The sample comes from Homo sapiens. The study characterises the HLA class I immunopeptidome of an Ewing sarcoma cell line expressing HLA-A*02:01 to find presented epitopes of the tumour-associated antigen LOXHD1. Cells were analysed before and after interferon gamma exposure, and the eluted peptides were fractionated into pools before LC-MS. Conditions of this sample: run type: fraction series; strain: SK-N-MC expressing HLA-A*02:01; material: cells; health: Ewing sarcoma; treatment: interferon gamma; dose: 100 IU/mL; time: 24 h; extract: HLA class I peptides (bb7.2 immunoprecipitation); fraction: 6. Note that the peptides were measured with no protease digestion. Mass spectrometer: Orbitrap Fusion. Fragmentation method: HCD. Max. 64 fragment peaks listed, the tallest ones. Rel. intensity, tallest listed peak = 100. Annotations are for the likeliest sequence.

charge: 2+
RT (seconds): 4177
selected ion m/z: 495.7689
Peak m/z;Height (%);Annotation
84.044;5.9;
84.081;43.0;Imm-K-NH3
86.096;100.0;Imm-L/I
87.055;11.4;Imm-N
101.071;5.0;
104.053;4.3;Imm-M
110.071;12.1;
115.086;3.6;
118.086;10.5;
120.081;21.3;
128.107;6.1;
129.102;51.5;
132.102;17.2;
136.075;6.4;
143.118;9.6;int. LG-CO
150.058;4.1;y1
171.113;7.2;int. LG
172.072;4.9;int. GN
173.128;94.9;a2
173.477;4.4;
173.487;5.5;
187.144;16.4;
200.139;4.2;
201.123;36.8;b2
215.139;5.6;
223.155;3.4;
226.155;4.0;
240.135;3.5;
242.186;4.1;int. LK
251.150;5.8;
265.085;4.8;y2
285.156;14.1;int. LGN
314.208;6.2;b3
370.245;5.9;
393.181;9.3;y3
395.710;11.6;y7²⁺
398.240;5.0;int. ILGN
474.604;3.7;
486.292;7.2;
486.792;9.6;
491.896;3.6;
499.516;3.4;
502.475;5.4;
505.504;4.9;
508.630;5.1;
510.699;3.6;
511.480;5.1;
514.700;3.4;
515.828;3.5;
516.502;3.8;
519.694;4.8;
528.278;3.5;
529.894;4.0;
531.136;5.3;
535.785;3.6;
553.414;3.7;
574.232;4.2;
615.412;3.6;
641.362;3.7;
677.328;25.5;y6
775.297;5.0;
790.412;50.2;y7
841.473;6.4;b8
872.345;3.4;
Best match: SILGNLKDM (confident, 98%)
Modifications: none | Precursor error: +1.7 ppm | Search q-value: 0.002 | Taxon: Homo sapiens | Measured neutral mass: 989.523 Da